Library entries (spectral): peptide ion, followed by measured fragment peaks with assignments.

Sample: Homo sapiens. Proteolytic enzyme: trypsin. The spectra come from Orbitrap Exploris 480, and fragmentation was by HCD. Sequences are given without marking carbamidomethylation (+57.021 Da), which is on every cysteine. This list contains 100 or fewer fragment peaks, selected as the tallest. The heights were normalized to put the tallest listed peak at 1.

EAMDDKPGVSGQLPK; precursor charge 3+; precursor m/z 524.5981
155.081 / 0.24
157.096 / 0.04
159.113 / 0.11
167.081 / 0.03
170.060 / 0.05
171.113 / 0.03
173.092 / 0.23 (a2)
175.119 / 0.18
183.077 / 0.10 (b2-H2O)
185.092 / 0.05
187.144 / 0.05
193.098 / 0.16
197.129 / 0.10
201.088 / 0.08 (b2)
201.124 / 0.09
213.087 / 0.04
215.139 / 0.31
225.123 / 0.05
226.119 / 0.10 (GVS-H2O internal)
226.155 / 0.19 (y2-H2O)
226.359 / 0.17
230.115 / 0.03
241.080 / 0.03
243.134 / 0.15
244.131 / 0.08 (GVS internal)
244.166 / 1.00 (y2)
245.077 / 0.03
247.075 / 0.04
254.151 / 0.03 (PGV internal)
273.120 / 0.04 (SGQ internal)
283.675 / 0.08
312.179 / 0.09
314.118 / 0.06 (b3-H2O)
323.133 / 0.05
341.224 / 0.03
347.168 / 0.05
347.705 / 0.05
348.653 / 0.04
354.711 / 0.15
357.251 / 0.11 (y3)
383.222 / 0.07
394.125 / 0.09
396.192 / 0.03
411.246 / 0.23
426.193 / 0.04
426.739 / 0.04
439.257 / 0.03
440.296 / 0.04
441.757 / 0.05 (y9++)
442.256 / 0.08
453.259 / 0.10
494.201 / 0.07
497.274 / 0.07
505.803 / 0.04 (y10++)
506.304 / 0.09
508.255 / 0.05
517.320 / 0.05
526.335 / 0.58
531.256 / 0.06
542.332 / 0.05 (y5)
548.773 / 0.03
563.318 / 0.04 (y11++)
563.818 / 0.09
566.343 / 0.12
575.209 / 0.04
576.197 / 0.06
595.250 / 0.19
611.362 / 0.22
612.825 / 0.03
620.318 / 0.03
620.832 / 0.08 (y12++)
621.332 / 0.27
629.362 / 0.16 (y6)
632.299 / 0.12
639.348 / 0.05
678.409 / 0.03
686.853 / 0.12
694.403 / 0.32
696.299 / 0.33
704.245 / 0.03
708.290 / 0.08
708.424 / 0.12
745.383 / 0.11
765.430 / 0.11
766.444 / 0.04
779.490 / 0.36
785.458 / 0.05 (y8)
786.460 / 0.05
807.485 / 0.60
809.383 / 0.22
821.384 / 0.05
826.338 / 0.03 (b8-H2O)
827.340 / 0.05
846.491 / 0.03
848.298 / 0.05
849.290 / 0.03
852.468 / 0.04
882.505 / 0.30 (y9)
883.508 / 0.45
998.506 / 0.03
Posterior probability: 99%

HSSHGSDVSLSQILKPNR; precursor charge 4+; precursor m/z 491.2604
155.082 / 0.19
173.092 / 0.89
173.112 / 0.03
173.128 / 0.12
175.119 / 0.12 (y1)
187.110 / 0.02
187.144 / 0.25
191.085 / 0.06
199.071 / 0.03
200.103 / 0.04
201.087 / 0.55
201.122 / 0.08
204.135 / 0.10
211.101 / 0.12
215.139 / 0.19
216.098 / 0.04
216.139 / 0.03
217.082 / 0.04
219.080 / 0.02
225.099 / 0.12 (b2)
226.353 / 0.53
226.385 / 0.16
227.067 / 0.03
234.145 / 0.04
235.119 / 0.05
239.611 / 0.03
242.186 / 0.02
245.077 / 0.13
246.127 / 0.03
249.161 / 0.03
253.610 / 0.05 (b5++)
274.123 / 0.03
288.156 / 0.03
291.166 / 0.39
293.115 / 0.05
297.126 / 0.02 (b6++)
297.628 / 0.02
314.203 / 0.02 (y5++)
316.115 / 0.12
318.144 / 0.02
322.188 / 0.56
328.224 / 0.03
329.184 / 0.02
345.151 / 0.02
345.636 / 0.04 (b7-H2O++)
346.139 / 0.04
354.638 / 0.16 (b7++)
363.168 / 0.06
386.214 / 0.20 (y3)
390.175 / 0.04
404.172 / 0.03 (b8++)
437.215 / 0.21
438.683 / 0.08 (b9-H2O++)
442.732 / 0.10
445.158 / 0.05
447.683 / 0.08 (b9++)
448.191 / 0.05
473.268 / 0.03
474.194 / 0.06
478.287 / 0.07 (y8++)
482.250 / 0.03
487.014 / 0.02
487.257 / 0.02
495.223 / 0.03 (b10-H2O++)
496.218 / 0.02
504.230 / 0.02 (b10++)
514.313 / 0.11 (y4)
533.306 / 0.02
534.833 / 0.03 (y9++)
536.284 / 0.18
538.742 / 0.05 (b11-H2O++)
547.746 / 0.04 (b11++)
578.341 / 0.09 (y10++)
602.774 / 0.03 (b12-H2O++)
606.292 / 0.02
611.777 / 0.02 (b12++)
627.395 / 0.17 (y5)
627.883 / 0.03 (y11++)
648.324 / 0.03
654.322 / 0.31
665.324 / 0.18
666.329 / 0.19
708.266 / 0.02 (b7)
708.397 / 0.04
740.479 / 0.08 (y6)
747.405 / 0.10
763.349 / 0.04
764.342 / 0.03
765.379 / 0.12
767.405 / 0.23
780.354 / 0.69
781.356 / 1.00
781.546 / 0.02
783.349 / 0.03
891.383 / 0.03
892.395 / 0.06
893.381 / 0.02
909.388 / 0.04
910.395 / 0.07
955.568 / 0.04 (y8)
Posterior probability: 99%

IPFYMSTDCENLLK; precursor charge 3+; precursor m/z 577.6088
153.066 / 0.11
158.093 / 0.07
163.097 / 0.08
171.076 / 0.15
173.129 / 0.09
175.096 / 0.40
175.119 / 0.10
176.055 / 0.07
177.113 / 0.16
183.150 / 0.16 (a2)
185.056 / 0.07
186.088 / 0.09
187.144 / 0.07 (y3++)
189.087 / 0.09
191.091 / 0.18
199.072 / 0.12
200.140 / 0.11
201.125 / 0.11
207.122 / 0.07
211.145 / 0.23 (b2)
215.140 / 0.06
217.083 / 0.19
217.134 / 0.29
219.124 / 0.23
226.369 / 0.86
228.134 / 0.12
229.119 / 0.08
230.079 / 0.08
235.118 / 0.21
239.150 / 0.18
242.151 / 0.07
244.095 / 0.13
245.129 / 0.54
251.151 / 0.07
260.197 / 0.48 (y2)
263.149 / 0.12
271.177 / 0.06
276.064 / 0.10
279.142 / 0.14
283.141 / 0.13
283.178 / 0.15
286.105 / 0.08
290.081 / 0.11
299.173 / 0.20
311.138 / 0.12
341.219 / 0.07 (NLL internal)
357.176 / 0.11 (ENL internal)
358.215 / 0.20 (b3)
361.173 / 0.08
373.282 / 0.17 (y3)
380.196 / 0.07
388.702 / 0.18 (y6++)
402.692 / 0.09
404.122 / 0.19 (CEN internal)
408.192 / 0.85 (PFY internal)
487.325 / 0.41 (y4)
493.281 / 0.27 (a4)
498.255 / 0.26
511.239 / 0.15
517.209 / 0.17 (CENL internal)
519.151 / 0.08 (DCEN internal)
521.277 / 0.57 (b4)
527.911 / 0.06
531.290 / 0.11
539.233 / 0.40 (PFYM internal)
560.259 / 0.07
561.315 / 0.08
564.315 / 0.08
590.299 / 0.06
591.364 / 0.15
598.363 / 0.11
608.255 / 0.13
616.368 / 0.59 (y5)
624.321 / 0.09 (a5)
626.264 / 0.07 (PFYMS internal)
632.233 / 0.11
644.376 / 0.09
652.316 / 0.38 (b5)
721.340 / 0.39 (b6-H2O)
739.336 / 0.13
740.359 / 0.08
758.393 / 0.06 (y6-H2O)
759.376 / 0.11 (y6-NH3)
776.398 / 1.00 (y6)
795.449 / 0.13
804.377 / 0.13
822.387 / 0.17 (b7-H2O)
842.349 / 0.06
873.417 / 0.11 (y7-H2O)
891.425 / 0.79 (y7)
925.493 / 0.08
955.424 / 0.27 (b8)
957.447 / 0.07
974.468 / 0.07 (y8-H2O)
992.477 / 0.15 (y8)
1025.472 / 0.09
1026.458 / 0.13
1043.484 / 0.19
1079.496 / 0.08 (y9)
1358.537 / 0.08 (b11)
Posterior probability: 98%